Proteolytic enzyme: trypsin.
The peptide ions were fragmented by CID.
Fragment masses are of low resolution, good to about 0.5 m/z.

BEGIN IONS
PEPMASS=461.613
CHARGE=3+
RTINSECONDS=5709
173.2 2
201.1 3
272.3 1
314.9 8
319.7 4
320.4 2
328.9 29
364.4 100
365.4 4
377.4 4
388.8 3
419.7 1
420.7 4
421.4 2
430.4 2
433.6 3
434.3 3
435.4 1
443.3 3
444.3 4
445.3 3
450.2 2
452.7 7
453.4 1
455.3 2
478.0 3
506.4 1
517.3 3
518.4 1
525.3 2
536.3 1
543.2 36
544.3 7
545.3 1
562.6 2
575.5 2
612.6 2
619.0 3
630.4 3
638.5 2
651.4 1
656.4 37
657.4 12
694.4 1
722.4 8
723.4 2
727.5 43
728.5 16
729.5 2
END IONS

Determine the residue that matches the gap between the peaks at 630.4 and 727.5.
Observed 97.1, residue mass 97.1, matched to proline (P).

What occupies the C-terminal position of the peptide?
Residue: lysine (K).

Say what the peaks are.
517.3 is y5, 630.4 is y6 +L, 727.5 is y7 +P, 364.4 is y7(2+), 420.7 is y8(2+) +L, 444.3 is b4, 543.2 is b5 +V, 656.4 is b6 +L, 328.9 is b6(2+), 377.4 is b7(2+) +P, 619.0 is b12(2+), 518.4 is y5 iso1, 544.3 is b5 iso1, 657.4 is b6 iso1, 728.5 is y7 iso1

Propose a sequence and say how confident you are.
DKLSVLPLDAAIK (near certain, 99%)

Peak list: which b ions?
b4, b5, b6, b7 and b12.